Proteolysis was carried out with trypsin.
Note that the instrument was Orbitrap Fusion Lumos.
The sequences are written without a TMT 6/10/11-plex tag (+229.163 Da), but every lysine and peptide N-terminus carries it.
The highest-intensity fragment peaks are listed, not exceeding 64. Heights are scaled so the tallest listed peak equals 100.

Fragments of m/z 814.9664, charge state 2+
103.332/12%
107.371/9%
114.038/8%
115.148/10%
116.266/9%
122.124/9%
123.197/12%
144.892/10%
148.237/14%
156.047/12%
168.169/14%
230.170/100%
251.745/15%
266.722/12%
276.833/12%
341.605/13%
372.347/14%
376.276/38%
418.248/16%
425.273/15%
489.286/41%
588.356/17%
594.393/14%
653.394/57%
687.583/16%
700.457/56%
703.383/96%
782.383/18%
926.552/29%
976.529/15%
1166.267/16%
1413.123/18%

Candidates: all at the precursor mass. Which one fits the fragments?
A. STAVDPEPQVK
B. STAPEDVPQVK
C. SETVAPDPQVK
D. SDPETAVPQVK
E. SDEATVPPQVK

The answer is A.

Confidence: high
Assignments: 230.170 whole tag | 703.383 b5 | 700.457 y4 | 489.286 b3 | 376.276 y1 | 926.552 y6 | 588.356 b4 | 418.248 b2